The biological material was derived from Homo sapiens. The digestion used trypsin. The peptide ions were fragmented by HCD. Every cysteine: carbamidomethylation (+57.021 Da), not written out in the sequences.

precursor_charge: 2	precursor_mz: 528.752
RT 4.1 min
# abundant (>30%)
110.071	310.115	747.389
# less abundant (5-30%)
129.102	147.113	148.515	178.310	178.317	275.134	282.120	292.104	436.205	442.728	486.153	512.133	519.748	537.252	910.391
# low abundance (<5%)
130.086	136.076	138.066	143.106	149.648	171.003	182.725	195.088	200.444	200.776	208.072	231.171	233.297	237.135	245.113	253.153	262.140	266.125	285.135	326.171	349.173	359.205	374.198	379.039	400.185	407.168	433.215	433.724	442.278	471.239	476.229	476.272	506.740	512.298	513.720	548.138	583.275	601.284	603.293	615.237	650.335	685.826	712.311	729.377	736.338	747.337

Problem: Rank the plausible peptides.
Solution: DGHPLTSSDK
Assignment confidence: 99%

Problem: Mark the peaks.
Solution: 110.071: H immonium, 129.102: y1-H2O+, 130.086: y1-NH3+, 147.113: y1+, 195.088: int GH, 245.113: y2-NH3+, 262.140: y2+, 282.120: a3+, 292.104: b3-H2O+, 310.115: b3+, 349.173: y3+, 374.198: y7++, 407.168: b4+, 433.724: y8-H2O++, 436.205: y4+, 442.728: y8++, 471.239: y9++, 519.748: prec-H2O++, 537.252: y5+, 601.284: int PLTSSD, 603.293: b6-H2O+, 650.335: y6+, 729.377: y7-H2O+, 747.389: y7+, 910.391: b9+